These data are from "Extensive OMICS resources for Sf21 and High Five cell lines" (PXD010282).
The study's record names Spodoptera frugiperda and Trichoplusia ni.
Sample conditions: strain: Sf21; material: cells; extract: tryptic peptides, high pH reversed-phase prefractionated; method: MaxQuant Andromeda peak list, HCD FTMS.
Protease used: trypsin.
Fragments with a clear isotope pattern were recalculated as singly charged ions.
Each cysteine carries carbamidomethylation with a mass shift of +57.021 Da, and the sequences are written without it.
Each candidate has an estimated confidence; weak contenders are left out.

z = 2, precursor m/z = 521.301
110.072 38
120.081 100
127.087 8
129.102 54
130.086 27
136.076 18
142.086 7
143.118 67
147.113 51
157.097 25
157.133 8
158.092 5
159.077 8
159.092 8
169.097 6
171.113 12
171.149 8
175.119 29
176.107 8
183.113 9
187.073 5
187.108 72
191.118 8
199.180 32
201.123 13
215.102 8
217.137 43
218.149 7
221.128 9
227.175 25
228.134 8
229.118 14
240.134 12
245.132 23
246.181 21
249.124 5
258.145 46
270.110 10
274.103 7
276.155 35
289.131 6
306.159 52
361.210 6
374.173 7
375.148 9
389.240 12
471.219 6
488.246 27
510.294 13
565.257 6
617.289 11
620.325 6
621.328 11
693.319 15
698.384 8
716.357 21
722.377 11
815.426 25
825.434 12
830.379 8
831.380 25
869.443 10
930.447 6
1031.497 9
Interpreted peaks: y1 +R at 175.12, y4 +PSE at 488.25, y5 +E at 617.29, y6 +V at 716.36, y7 +V at 815.43, b2 +LL at 227.18, y1-17 at 158.09, y4-17 at 471.22, a2 at 199.18
Peptide matches:
1. LLVVEPSER - 99%
Modified residues: none
Elemental formula: C46H80N12O15
Calculated mass: 1040.5866 Da
Explained intensity: 15%
Bond coverage: 5 of 8
Precursor neutral mass: 1040.587 Da